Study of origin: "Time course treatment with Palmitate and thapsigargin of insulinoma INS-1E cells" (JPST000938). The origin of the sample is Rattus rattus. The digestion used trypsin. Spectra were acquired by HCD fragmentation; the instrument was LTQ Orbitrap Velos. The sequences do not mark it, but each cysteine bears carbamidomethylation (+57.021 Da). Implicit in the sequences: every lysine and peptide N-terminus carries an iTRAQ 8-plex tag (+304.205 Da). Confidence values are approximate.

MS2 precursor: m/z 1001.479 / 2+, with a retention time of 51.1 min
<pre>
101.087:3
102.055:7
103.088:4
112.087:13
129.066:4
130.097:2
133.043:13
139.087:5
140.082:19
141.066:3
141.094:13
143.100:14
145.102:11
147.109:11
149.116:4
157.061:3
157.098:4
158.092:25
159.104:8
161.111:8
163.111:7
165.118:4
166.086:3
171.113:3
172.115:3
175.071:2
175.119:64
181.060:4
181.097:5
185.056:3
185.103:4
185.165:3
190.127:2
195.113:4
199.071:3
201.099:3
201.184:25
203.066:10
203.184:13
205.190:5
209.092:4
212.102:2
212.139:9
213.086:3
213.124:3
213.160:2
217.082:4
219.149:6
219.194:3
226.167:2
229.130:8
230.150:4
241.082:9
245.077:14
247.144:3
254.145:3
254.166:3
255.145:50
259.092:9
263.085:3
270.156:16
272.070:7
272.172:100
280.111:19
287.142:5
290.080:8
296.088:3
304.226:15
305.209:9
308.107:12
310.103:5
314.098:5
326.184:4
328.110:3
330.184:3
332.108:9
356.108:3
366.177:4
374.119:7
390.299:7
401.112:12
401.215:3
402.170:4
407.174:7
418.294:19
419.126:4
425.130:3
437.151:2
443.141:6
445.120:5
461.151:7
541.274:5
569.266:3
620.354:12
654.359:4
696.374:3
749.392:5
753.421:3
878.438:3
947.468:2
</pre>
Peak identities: 175.12: y1 +R, 272.17: y2 +P, 401.22: y3 +E, 418.29: b1 +I, 620.35: b3 +SD, 749.39: b4 +E, 878.44: b5 +E, 158.09: y1-NH3, 255.15: y2-NH3, 541.27: y5-CH4SO, 654.36: y6-CH4SO, 753.42: y7-CH4SO, 947.47: y8-NH3, 390.30: a1, 314.10: SDE-H2O internal, 332.11: SDE internal, 356.11: DEE-H2O internal, 374.12: DEE internal, 401.11: EEC-H2O internal, 407.17: CFV internal, 419.13: EEC internal, 437.15: ECF internal, 461.15: SDEE internal, 102.06: immonium E, 112.09: immonium R-NH3, 133.04: immonium C(cam), 305.21: whole tag
Candidate sequences:
1) ISDEECFVLGM(+15.99)EPR, 99%
Modifications: oxidation on M11 | Molecular formula: C78[13C]7H136N21[15N]O29S2 | Theoretical neutral mass: 2000.9490 Da | Cleavages seen: 7 of 13 | Residues whose order the peaks leave open: S2-D3, C6-M11